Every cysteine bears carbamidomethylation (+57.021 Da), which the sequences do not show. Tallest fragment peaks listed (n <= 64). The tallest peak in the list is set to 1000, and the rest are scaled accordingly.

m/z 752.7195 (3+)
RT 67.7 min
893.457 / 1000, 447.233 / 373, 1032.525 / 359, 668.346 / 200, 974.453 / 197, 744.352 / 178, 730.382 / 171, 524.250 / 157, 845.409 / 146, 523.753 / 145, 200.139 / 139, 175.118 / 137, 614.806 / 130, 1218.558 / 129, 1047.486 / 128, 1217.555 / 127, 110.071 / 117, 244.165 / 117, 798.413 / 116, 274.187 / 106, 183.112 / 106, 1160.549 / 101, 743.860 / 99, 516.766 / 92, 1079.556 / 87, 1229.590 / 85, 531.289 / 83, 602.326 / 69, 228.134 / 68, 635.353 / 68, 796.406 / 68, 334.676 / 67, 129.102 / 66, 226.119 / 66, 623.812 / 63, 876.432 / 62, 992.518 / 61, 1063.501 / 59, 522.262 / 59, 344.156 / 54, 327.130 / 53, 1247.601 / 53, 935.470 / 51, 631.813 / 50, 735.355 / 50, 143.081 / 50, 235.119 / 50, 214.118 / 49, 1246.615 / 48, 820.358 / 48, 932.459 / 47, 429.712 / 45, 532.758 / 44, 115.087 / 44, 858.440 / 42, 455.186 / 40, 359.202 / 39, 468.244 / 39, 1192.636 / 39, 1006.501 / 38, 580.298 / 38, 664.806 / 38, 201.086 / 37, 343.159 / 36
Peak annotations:
175.118  y1 +R
274.187  y2 +V
531.289  y4 +QE
668.346  y5 +H
334.676  y5²⁺
796.406  y6 +Q
893.457  y7 +P
447.233  y7²⁺
992.518  y8 +V
1079.556  y9 +S
1192.636  y10 +L
858.440  y15²⁺
228.134  b2 +QV
532.758  b10²⁺
876.432  y7-NH3
730.382  y13-H2O²⁺
1006.501  y18-NH3²⁺
524.250  b5-NH3
932.459  b9-NH3
1047.486  b10-NH3
523.753  b10-H2O²⁺
580.298  b11-H2O²⁺
1246.615  b12-H2O
1247.601  b12-NH3
623.812  b12-H2O²⁺
200.139  a2
226.119  PQ internal
110.071  immonium H
Top hit: QVQNAHTGLDLSVPQHQEVR
Reliability: firm
Other possibilities: nothing close
Molecular formula: C95H154N32O32
Theoretical neutral mass: 2255.1407 Da
Mass error: -1.8 ppm
Share of listed intensity explained: 54%
Protein match: HCLS1-binding protein 3 (Hs1bp3, Q3TC93)
Protein positions: 12-31

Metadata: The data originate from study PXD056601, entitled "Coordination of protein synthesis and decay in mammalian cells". Species of origin: Mus musculus. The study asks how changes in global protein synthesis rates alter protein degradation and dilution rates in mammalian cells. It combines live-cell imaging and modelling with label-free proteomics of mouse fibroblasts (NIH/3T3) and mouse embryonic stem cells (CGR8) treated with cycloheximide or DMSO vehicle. The proteins were cleaved with trypsin. Setup: Orbitrap Exploris 480, HCD.